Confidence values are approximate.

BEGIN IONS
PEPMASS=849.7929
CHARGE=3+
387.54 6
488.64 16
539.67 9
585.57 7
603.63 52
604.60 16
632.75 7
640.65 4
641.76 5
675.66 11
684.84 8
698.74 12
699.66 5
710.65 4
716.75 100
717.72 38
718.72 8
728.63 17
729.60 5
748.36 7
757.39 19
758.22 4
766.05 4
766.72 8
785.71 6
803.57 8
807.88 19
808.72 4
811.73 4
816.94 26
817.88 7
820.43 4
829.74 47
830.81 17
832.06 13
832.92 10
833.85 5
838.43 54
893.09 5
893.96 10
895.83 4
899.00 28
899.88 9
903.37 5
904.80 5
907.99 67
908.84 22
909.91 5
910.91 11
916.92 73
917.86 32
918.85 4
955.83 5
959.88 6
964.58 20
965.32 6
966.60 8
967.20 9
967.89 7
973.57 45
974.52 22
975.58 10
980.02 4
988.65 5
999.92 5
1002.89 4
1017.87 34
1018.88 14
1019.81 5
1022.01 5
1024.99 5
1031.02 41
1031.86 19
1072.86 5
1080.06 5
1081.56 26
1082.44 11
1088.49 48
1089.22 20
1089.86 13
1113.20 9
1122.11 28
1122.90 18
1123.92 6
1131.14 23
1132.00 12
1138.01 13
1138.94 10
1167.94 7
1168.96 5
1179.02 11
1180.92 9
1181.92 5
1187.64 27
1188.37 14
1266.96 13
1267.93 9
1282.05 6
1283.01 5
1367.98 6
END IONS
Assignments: y3 +VIR (387.54); y4 +T (488.64); y5 +D (603.63); y6 +I (716.75); y7 +L (829.74); y9 +TS (1017.87); y10 +Y (1180.92); y11 +T (1282.05); y11 2+ (641.76); y16 2+ (910.91); b7 (728.63); b11 (1167.94); b12 +V (1266.96); b13 +T (1367.98); b13 2+ (684.84); b14 2+ +Y (766.05); b19 2+ (1031.02); y5-H2O (585.57); y7-H2O (811.73); b7-H2O (710.65); b13-H2O 2+ (675.66); b15-H2O 2+ (807.88); b17 2+ or y8 (916.92); y5 isotope (604.60); y6 isotope (717.72); b7 isotope (729.60); y7 isotope (830.81); y9 isotope (1018.88); b11 isotope (1168.96); y10 isotope (1181.92); b12 isotope (1267.93); y11 isotope (1283.01)
Possible identities: {"ELEEAGVKPDVVTYTSLIDTVIR": 0.99}
Modified residues: none
Theoretical neutral mass: 2546.3479 Da
Error: +3.5 ppm
Bond coverage: 10 of 22
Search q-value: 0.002
Observed mass: 2546.357 Da
Residues the ladder does not order: E1-V7, K8-V11, T15-S16, V21-R23

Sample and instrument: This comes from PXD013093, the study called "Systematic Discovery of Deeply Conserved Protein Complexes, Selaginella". The sample was sourced from Selaginella moellendorffii. Experimental condition: run type: fraction series; material: green tissue; extract: native protein extract, size exclusion chromatography; fraction: SEC fraction 20. The protease here was trypsin. Which instrument? Orbitrap Fusion Lumos. The fragment scans are low resolution (about ±0.5 m/z).